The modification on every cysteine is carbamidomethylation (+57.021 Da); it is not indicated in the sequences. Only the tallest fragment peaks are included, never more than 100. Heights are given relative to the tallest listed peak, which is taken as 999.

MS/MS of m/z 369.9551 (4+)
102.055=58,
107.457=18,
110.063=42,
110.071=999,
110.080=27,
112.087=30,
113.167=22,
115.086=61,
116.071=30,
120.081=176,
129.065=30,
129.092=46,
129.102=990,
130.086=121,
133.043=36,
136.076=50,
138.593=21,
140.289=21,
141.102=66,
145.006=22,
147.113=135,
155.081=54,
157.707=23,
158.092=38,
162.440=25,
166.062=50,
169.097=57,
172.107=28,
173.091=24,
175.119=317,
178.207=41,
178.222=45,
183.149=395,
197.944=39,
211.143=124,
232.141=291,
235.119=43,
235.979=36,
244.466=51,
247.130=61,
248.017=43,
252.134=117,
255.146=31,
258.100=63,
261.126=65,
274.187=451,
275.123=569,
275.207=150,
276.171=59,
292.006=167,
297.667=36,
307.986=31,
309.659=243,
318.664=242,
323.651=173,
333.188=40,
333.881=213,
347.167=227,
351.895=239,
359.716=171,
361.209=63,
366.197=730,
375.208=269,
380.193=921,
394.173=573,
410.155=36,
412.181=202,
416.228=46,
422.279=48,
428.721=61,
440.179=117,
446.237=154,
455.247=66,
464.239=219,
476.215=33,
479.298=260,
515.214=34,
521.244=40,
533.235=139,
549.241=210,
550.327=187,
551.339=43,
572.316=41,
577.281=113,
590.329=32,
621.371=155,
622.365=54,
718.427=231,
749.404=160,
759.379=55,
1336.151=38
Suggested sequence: HHHHPLPAAGFKK
How sure: 0.99
Modified residues: none
Molecular formula: C69H101N23O14
Monoisotopic mass: 1475.7898 Da
Precursor error: +1.0 ppm
Share of listed intensity explained: 59%
Backbone bonds with an ion: 11 of 12
Termini: one end was not made by the enzyme
Peak assignments:
110.071,imm. H
120.081,imm. F
129.065,internal AG
129.102,y1-H2O
130.086,y1-NH3
141.102,internal PA-CO
147.113,y1
169.097,internal PA
183.149,internal PL-CO
211.143,internal PL
235.119,internal HP
247.130,a2
275.123,b2
275.207,y2
276.171,internal FK
323.651,b5++
333.188,internal GFK
347.167,internal AAGF
359.716,y7++
380.193,b6++
394.173,b3-H2O
412.181,b3
422.279,y3
428.721,b7++
464.239,b8++
479.298,y4
521.244,a4
549.241,b4
550.327,y5
551.339,y5 13C
572.316,internal PAAGFK
621.371,y6
622.365,y6 13C
718.427,y7
759.379,b6

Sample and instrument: The sample: run type: standard; material: synthetic tryptic peptide pool. Mass spectrometer: Orbitrap Fusion ETD. Fragmentation method: HCD. The peptides are synthetic standards.